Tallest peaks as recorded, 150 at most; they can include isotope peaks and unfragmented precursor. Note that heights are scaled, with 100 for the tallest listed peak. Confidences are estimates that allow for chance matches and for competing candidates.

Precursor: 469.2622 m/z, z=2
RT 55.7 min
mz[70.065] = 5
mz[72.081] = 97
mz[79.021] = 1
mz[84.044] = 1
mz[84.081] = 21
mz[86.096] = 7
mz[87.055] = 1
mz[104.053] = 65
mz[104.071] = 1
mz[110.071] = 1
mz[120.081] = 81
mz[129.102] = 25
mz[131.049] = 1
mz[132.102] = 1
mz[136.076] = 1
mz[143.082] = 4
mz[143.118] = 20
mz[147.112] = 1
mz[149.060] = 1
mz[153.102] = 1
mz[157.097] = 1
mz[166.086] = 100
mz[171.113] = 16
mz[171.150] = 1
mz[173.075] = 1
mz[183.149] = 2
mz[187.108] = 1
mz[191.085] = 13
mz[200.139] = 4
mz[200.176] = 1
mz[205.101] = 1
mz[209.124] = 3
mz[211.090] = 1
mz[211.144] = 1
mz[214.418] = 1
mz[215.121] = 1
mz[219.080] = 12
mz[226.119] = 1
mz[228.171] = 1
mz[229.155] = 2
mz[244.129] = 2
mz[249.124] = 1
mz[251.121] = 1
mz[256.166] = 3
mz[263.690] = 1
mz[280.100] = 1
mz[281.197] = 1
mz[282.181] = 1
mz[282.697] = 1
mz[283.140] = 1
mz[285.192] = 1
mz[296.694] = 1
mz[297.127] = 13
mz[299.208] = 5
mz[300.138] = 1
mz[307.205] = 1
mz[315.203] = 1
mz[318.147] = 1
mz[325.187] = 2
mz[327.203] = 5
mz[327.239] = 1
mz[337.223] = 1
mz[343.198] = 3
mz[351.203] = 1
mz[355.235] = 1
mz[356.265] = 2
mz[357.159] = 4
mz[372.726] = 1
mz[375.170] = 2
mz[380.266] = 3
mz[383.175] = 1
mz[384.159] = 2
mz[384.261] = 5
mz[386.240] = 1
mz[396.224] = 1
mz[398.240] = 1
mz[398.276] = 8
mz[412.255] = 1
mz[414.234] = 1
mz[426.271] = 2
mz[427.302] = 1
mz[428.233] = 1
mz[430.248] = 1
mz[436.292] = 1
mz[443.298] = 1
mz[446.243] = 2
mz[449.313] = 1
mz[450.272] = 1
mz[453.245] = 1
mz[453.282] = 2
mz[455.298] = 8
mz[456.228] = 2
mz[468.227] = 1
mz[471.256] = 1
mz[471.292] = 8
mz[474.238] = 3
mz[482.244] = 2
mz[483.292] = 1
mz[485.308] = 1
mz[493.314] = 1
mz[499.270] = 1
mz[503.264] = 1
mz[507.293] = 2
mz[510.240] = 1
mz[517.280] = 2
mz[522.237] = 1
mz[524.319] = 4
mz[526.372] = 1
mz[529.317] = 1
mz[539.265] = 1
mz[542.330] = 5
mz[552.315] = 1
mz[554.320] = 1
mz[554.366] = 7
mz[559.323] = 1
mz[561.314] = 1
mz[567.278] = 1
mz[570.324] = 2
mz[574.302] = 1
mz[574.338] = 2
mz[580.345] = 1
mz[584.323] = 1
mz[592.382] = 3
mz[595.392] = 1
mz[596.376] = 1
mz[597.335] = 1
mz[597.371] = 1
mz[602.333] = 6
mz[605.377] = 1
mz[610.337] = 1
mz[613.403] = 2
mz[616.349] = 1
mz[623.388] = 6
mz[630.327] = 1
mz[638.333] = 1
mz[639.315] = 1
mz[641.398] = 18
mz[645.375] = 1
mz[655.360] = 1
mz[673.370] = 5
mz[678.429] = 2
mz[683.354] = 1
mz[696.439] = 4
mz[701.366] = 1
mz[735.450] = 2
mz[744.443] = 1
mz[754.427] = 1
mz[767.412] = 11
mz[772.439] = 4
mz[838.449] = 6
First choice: VAKVGVSMF
Estimated confidence: 99%
Monoisotopic mass: 936.5103 Da
Precursor mass error: -0.5 ppm
Bonds covered: 8 of 8
Organism: Homo sapiens
Neutral mass: 936.510 Da
Order not fixed by the main ion series: none
Labelled peaks: 72.081 [imm. V], 84.081 [imm. K-17], 104.053 [imm. M], 120.081 [imm. F], 129.102 [internal VG-28], 143.118 [a2], 153.102 [b2-18], 157.097 [internal VG], 166.086 [y1], 171.113 [b2], 187.108 [internal VS], 191.085 [internal SM-28], 200.139 [internal AK], 200.176 [internal KV-28], 219.080 [internal SM], 226.119 [internal GVS-18], 228.171 [internal KV], 244.129 [internal GVS], 256.166 [internal VGV], 281.197 [b3-18], 282.181 [b3-17], 285.192 [internal KVG], 297.127 [y2], 299.208 [b3], 300.138 [internal VSM-18], 318.147 [internal VSM], 343.198 [internal VGVS], 375.170 [internal GVSM], 380.266 [b4-18], 384.159 [y3], 384.261 [internal KVGV], 398.276 [b4], 427.302 [a5], 455.298 [b5], 522.237 [y5-18], 526.372 [a6], 554.366 [b6], 613.403 [a7], 623.388 [b7-18], 639.315 [y6], 641.398 [b7], 744.443 [a8], 754.427 [b8-18], 767.412 [y7], 772.439 [b8], 838.449 [y8]

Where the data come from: Organisms in this study: Homo sapiens and Human immunodeficiency virus 1. Sample details: strain: CD4.221-C*12:02; material: B lymphoblastoid cells; treatment: HIV-1 NL4-3 PolV472A infection; genotype: virus Pol V472A mutant; time: 3 days post infection; extract: HLA class I peptides (W6/32 immunoprecipitation); fraction: even fraction pool. These are peptides measured without any protease digest. Acquisition was done on Q Exactive HF.